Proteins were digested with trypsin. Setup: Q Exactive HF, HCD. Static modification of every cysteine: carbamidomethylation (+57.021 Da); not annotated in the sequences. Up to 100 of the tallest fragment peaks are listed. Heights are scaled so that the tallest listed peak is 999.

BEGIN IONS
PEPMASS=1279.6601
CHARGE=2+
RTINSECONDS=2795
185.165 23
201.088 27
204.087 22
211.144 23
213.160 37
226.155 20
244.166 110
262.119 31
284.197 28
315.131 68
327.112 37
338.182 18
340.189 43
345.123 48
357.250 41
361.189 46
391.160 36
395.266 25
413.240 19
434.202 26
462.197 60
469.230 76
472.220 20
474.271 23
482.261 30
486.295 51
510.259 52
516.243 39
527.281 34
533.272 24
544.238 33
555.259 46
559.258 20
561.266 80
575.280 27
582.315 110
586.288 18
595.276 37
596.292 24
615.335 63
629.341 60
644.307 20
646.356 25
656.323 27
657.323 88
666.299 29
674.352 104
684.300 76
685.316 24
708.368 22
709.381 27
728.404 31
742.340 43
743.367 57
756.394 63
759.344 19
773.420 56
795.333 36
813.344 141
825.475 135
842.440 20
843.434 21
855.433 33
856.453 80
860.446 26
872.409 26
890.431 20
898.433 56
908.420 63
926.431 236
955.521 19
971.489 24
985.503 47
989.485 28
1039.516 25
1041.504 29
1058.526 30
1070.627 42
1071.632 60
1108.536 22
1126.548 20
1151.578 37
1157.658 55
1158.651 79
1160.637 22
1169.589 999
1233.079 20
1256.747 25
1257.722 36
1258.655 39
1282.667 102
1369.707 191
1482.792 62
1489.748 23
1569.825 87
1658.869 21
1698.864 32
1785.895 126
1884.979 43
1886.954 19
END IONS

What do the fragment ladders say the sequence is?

Precursor neutral mass is 2557.306 Da (m/z 1279.6601, charge state 2+).

y series (read from the C-terminus; start 19.018, water plus a proton):
y2 244.166: +225.148 = a gap that could be K + P
y3 357.250: +113.084 = L/I
y4 486.295: +129.045 = E
y5 615.335: +129.040 = E
y7 825.475: +210.140 = a gap that could be L/I + P
y8 985.503: +160.028 = C(+57.02)
y10 1169.589: +184.086 = a gap that could be P + S
y11 1282.667: +113.078 = L/I
y12 1369.707: +87.040 = S
y13 1482.792: +113.085 = L/I
y14 1569.825: +87.033 = S
y15 1698.864: +129.039 = E
y16 1785.895: +87.031 = S
y17 1884.979: +99.084 = V
Last y -> MH+ (whole peptide): 673.33 = an unassigned stretch

b series, read from the N-terminus, beginning at a proton (1.007):
b2 213.160: +212.153 = a gap that could be L/I + V
b3 284.197: +71.037 = A
b4 413.240: +129.043 = E
b5 527.281: +114.041 = N
b6 674.352: +147.071 = F
b7 773.420: +99.068 = V
b8 860.446: +87.026 = S

The steps fix [212.153]AENFVSESLSL[184.086]C[210.140]EEL[225.148], where a mass stands for residues that they leave open. L = Leu or Ile.

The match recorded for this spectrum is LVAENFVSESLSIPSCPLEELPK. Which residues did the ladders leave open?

212.153 Da is LV, whose residues add up to 212.152.
184.086 Da is PS, whose residues add up to 184.085.
210.140 Da is PL, whose residues add up to 210.137.
225.148 Da is PK, whose residues add up to 225.148.
Calculated mass 2557.299 Da; observed 2557.306 Da.

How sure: 99%
Identified fragments: 185.165 -> a2 | 201.088 -> int AE | 211.144 -> int IP | 213.160 -> b2 | 226.155 -> y2-H2O | 244.166 -> y2 | 262.119 -> int NF | 284.197 -> b3 | 315.131 -> int AEN | 327.112 -> int PSC-H2O | 340.189 -> int PLE | 345.123 -> int PSC | 357.250 -> y3 | 361.189 -> int NFV | 391.160 -> int ENF | 413.240 -> b4 | 462.197 -> int AENF | 469.230 -> int PLEE | 486.295 -> y4 | 510.259 -> b5-NH3 | 527.281 -> b5 | 555.259 -> int PSCPL | 582.315 -> int PLEEL | 615.335 -> y5 | 646.356 -> a6 | 657.323 -> b6-NH3 | 674.352 -> b6 | 684.300 -> int PSCPLE | 756.394 -> b7-NH3 | 773.420 -> b7 | 825.475 -> y7 | 842.440 -> b8-H2O | 860.446 -> b8 | 971.489 -> b9-H2O | 985.503 -> y8 | 1058.526 -> b10-H2O | 1151.578 -> y10-H2O | 1169.589 -> y10 | 1282.667 -> y11 | 1369.707 -> y12 | 1482.792 -> y13 | 1569.825 -> y14 | 1698.864 -> y15 | 1785.895 -> y16 | 1884.979 -> y17